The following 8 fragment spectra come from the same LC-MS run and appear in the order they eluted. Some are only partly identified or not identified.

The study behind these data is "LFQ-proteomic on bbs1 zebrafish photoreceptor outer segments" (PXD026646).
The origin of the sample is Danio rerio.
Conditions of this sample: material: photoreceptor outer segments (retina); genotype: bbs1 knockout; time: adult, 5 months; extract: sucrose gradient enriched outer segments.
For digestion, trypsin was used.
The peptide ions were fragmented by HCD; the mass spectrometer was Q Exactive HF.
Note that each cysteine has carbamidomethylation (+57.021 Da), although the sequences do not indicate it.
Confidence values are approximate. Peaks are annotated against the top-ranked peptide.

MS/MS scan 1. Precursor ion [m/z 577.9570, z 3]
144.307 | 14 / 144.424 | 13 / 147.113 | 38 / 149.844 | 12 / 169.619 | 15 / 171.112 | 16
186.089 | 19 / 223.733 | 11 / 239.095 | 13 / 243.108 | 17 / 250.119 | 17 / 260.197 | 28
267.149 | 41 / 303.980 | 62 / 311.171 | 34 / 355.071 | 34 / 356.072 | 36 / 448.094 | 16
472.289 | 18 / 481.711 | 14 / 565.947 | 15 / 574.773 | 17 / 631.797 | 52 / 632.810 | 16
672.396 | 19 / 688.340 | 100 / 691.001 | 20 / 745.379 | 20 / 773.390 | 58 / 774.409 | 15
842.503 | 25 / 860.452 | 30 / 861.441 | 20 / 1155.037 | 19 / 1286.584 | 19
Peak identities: {"147.11": "y(1) +K", "260.20": "y(2) +I", "574.77": "y(9)^2+", "631.80": "y(10)^2+ +N", "688.34": "y(11)^2+ +L", "773.39": "y(13)^2+ +GL", "186.09": "b(2) +AN", "243.11": "b(3) +G"}
Call: ANGLLNTEDREEEIK picked at isotope +1 (confidence 0.99)

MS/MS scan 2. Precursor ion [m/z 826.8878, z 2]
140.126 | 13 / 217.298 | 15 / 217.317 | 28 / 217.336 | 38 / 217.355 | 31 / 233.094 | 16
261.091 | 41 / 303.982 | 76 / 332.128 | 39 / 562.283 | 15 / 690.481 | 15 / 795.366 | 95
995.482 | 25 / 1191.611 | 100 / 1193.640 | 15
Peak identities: {"795.37": "y(7)", "995.48": "y(9) +SI", "1191.61": "y(11) +PV", "261.09": "b(2) +ME", "332.13": "b(3) +A", "233.09": "a(2)"}
Call: MEAEPVSIPSSGYER picked at isotope +1 (confidence 0.90)

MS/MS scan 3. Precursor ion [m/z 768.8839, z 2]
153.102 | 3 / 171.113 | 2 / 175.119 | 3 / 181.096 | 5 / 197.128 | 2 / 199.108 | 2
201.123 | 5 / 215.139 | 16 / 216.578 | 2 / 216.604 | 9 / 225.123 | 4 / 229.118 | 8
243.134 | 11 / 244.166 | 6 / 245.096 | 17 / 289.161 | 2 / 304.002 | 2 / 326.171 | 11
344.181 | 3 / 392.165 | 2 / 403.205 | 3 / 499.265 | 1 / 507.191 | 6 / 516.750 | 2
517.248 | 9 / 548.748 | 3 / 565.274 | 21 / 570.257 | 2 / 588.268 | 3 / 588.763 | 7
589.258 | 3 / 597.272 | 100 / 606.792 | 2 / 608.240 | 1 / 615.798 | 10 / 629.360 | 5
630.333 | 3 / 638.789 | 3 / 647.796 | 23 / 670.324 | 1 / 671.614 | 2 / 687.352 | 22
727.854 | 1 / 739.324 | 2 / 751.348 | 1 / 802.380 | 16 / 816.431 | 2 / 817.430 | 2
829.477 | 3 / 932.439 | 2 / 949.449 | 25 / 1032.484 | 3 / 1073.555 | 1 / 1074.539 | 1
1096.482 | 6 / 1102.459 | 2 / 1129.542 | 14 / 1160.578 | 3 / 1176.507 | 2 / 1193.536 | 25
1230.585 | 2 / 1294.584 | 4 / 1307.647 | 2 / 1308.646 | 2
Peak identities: {"244.17": "y(2) +PK", "629.36": "y(6)", "829.48": "y(8) +TV", "1073.56": "y(10) +DE", "1160.58": "y(11) +S", "1307.65": "y(12) +F", "229.12": "b(2) +VE", "201.12": "a(2)", "1308.65": "y(12) 13C"}
Call: VEFSDETVGTNIPK picked at isotope +1 (confidence 0.85)

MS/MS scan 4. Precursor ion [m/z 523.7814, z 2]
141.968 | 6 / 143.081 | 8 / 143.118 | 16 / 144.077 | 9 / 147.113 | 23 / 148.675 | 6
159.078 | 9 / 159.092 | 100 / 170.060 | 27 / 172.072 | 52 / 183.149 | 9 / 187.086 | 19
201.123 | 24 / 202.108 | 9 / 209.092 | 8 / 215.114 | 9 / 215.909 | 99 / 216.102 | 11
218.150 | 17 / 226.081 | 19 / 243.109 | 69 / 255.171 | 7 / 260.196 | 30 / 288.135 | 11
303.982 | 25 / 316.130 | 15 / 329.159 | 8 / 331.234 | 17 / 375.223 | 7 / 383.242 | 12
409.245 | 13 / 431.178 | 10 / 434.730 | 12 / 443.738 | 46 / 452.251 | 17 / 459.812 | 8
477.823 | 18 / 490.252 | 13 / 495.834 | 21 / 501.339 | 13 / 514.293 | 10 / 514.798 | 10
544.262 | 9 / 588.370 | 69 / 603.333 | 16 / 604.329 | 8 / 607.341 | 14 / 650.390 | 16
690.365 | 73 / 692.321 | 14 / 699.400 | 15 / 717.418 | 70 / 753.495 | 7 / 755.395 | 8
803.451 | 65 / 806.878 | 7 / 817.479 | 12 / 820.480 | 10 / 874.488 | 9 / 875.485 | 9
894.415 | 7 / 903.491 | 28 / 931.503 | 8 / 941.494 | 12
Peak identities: {"147.11": "y(1) +K", "260.20": "y(2) +L", "375.22": "y(3) +D", "490.25": "y(4) +D", "603.33": "y(5) +L", "690.37": "y(6) +S", "803.45": "y(7) +L", "874.49": "y(8) +A", "931.50": "y(9) +G", "172.07": "b(2) +NG", "243.11": "b(3) +A", "226.08": "b(3)-NH3", "144.08": "a(2)", "215.11": "a(3)", "431.18": "internal SLDD", "875.49": "y(8) 13C"}
Call: NGALSLDDLK picked at isotope +1 (confidence 0.99)

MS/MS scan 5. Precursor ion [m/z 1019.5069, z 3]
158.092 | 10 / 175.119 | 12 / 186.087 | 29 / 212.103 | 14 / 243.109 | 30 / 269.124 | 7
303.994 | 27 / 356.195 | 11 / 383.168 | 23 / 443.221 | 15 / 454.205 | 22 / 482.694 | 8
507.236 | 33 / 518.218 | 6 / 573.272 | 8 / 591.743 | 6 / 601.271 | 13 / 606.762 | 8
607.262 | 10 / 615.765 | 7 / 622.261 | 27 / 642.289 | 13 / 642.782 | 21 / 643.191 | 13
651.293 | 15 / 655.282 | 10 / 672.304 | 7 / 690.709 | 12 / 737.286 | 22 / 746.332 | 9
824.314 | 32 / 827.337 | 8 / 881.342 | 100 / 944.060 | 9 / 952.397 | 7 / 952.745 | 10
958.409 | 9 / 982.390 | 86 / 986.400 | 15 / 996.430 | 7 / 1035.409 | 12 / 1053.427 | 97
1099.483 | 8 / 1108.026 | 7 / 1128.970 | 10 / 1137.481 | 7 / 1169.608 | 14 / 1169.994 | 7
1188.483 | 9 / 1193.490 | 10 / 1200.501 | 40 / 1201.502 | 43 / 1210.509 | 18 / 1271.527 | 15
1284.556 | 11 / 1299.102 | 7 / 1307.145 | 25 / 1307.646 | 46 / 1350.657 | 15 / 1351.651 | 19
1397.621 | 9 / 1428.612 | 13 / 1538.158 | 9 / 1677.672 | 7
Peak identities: {"1169.61": "y(12)", "1307.15": "y(26)^2+", "1350.66": "y(27)^2+ +S", "186.09": "b(2) +NA", "243.11": "b(3) +G", "356.20": "b(4) +L", "443.22": "b(5) +S", "158.09": "a(2)", "1307.65": "y(26)^2+ 13C"}
Call: NAGLSPSDVSYINAHATSTPLGDAAENAAIK picked at isotope +1 (confidence 0.60)

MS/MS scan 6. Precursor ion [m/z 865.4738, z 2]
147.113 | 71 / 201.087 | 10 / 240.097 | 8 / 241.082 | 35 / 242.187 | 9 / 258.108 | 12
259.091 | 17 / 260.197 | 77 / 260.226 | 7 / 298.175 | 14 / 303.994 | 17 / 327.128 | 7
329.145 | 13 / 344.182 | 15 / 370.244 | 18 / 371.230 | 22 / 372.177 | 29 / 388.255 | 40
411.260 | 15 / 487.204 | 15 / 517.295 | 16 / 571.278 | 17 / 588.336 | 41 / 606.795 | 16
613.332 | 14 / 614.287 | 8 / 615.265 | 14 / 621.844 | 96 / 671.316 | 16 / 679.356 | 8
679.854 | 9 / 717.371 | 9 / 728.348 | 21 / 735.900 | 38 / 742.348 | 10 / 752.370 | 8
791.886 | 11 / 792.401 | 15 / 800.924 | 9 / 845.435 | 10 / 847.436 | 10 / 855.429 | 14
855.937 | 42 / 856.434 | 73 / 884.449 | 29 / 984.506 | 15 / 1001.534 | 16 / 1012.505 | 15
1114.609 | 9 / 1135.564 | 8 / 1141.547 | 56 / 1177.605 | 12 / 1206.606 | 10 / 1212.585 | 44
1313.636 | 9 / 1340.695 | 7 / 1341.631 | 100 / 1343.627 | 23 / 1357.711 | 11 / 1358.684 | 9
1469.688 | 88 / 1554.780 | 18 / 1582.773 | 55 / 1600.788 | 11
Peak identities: {"147.11": "y(1) +K", "1135.56": "y(10)", "1206.61": "y(11) +A", "298.18": "b(3) +PSL", "411.26": "b(4) +L"}
Call: PSLLIAVDEQGVITM(ox)K (confidence 0.35)

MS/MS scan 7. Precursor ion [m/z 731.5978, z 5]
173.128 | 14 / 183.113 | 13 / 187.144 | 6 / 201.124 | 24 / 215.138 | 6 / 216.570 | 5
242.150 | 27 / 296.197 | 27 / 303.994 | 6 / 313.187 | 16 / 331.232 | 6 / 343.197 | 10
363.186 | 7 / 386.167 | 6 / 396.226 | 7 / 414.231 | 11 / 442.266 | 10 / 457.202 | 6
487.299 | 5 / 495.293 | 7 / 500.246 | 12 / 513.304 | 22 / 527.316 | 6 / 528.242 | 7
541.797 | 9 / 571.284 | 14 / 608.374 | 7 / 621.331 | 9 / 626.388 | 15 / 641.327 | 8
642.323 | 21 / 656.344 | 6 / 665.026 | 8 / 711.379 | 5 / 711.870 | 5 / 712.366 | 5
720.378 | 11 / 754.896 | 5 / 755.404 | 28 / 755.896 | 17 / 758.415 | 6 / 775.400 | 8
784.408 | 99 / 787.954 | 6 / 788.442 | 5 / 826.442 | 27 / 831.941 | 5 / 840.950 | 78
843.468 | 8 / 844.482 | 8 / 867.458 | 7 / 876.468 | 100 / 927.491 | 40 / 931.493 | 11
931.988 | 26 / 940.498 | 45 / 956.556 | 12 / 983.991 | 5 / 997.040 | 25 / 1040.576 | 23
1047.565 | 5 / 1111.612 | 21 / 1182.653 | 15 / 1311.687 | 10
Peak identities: no ion series assigned
Call: unassigned

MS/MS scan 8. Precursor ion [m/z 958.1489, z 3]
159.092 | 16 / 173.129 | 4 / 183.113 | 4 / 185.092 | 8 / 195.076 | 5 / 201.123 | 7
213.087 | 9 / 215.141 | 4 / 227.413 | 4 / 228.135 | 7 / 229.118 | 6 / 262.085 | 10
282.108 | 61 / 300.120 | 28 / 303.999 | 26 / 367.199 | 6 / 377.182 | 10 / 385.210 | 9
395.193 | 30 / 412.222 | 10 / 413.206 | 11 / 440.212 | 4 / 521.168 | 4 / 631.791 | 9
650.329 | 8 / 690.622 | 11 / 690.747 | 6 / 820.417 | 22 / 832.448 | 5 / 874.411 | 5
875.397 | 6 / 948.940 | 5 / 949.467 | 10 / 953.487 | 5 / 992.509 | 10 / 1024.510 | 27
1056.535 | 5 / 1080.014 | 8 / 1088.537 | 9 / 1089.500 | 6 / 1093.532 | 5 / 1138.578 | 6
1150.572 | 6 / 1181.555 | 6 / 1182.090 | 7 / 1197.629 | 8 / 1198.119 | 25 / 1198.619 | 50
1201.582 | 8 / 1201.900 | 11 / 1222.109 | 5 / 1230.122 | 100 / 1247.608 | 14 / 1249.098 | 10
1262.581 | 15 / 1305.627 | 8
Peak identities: {"650.33": "y(6)", "1262.58": "y(11)", "631.79": "y(11)^2+", "1024.51": "y(18)^2+", "1088.54": "y(19)^2+ +Q", "1230.12": "y(22)^2+ +PSV", "213.09": "b(2) +DP", "300.12": "b(3) +S", "413.21": "b(4) +L", "992.51": "y(18)-CH4SO^2+", "1056.54": "y(19)-CH4SO^2+", "1198.12": "y(22)-CH4SO^2+", "195.08": "b(2)-H2O", "282.11": "b(3)-H2O", "395.19": "b(4)-H2O", "185.09": "a(2)", "385.21": "a(4)", "173.13": "internal SL-CO", "183.11": "internal SL-H2O", "201.12": "internal SL", "228.14": "internal VQ", "412.22": "internal PSVQ", "1198.62": "y(22)-CH4SO^2+ 13C"}
Call: DPSLPSVQPLFITVDPERDDVSAM(ox)AR picked at isotope +1 (confidence 0.90)